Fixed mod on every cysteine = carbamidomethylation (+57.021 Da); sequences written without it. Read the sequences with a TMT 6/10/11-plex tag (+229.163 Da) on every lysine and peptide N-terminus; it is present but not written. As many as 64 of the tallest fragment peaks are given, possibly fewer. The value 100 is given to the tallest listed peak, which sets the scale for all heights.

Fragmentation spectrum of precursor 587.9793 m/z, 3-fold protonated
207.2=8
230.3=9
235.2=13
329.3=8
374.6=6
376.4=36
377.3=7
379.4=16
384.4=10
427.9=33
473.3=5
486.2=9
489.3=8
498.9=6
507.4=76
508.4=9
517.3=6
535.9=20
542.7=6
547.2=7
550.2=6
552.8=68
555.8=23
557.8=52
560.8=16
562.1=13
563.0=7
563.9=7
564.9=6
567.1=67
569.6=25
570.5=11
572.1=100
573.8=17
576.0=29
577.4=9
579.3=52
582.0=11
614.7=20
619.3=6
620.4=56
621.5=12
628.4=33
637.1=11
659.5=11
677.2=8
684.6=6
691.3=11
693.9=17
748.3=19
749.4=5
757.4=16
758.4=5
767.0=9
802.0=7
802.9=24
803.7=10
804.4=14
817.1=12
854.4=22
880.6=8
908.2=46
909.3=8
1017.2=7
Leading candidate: TVSCACPHLMK - 99%
Mass error: +1.1 ppm | Bond coverage: 8 of 10 | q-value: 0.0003 | Protein match: Prolow-density lipoprotein receptor-related protein 1 (LRP1, Q07954) | Organism: Homo sapiens | Neutral mass: 1760.916 Da
Ions assigned: {"572.1": "b8²⁺", "507.4": "y2", "620.4": "y3", "908.2": "b6", "376.4": "y1", "628.4": "b9²⁺", "427.9": "y5²⁺", "854.4": "y5", "748.3": "b5", "693.9": "b10²⁺", "757.4": "y4", "379.4": "y4²⁺", "621.5": "y3 13C", "582.0": "parent-H2O³⁺", "508.4": "y2 13C", "677.2": "b4", "909.3": "b6 13C", "377.3": "y1 13C", "374.6": "b5²⁺", "619.3": "b9-H2O²⁺", "517.3": "b3", "749.4": "b5 13C", "758.4": "y4 13C"}

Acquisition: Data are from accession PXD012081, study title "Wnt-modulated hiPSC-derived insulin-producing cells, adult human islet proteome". Species: Homo sapiens. Cells and islets lysed, FASP digestion, TMT 11-plex labelling, offline basic pH reversed-phase fractionation into 12 fractions; nanoLC (Accucore C18, 2.5 h gradient) on Orbitrap Fusion with multi-notch SPS-MS3 quantification. Conditions of this sample: run type: fraction series; material: hiPSC-derived pancreatic endocrine cells and adult pancreatic islets (mixed in TMT pool); extract: basic pH reversed-phase peptide fraction. The protein sample was treated with trypsin for digestion. Instrument: Orbitrap Fusion, CID. Fragments were measured at unit resolution, so match them within 0.5 m/z.